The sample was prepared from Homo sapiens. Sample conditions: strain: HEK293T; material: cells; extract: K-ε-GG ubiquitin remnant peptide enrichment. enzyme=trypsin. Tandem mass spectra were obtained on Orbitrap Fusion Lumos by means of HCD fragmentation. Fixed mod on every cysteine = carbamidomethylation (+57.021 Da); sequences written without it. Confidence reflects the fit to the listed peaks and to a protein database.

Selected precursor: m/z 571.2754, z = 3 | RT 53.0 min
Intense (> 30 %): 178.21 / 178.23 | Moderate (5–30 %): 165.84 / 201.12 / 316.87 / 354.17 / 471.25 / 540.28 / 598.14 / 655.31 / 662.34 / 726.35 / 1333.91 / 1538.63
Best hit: TSGHVDK[GG]FADFM[Oxidation]VK 60%
Matched peaks: [(540.28, "y4"), (655.31, "y5"), (726.35, "y6")]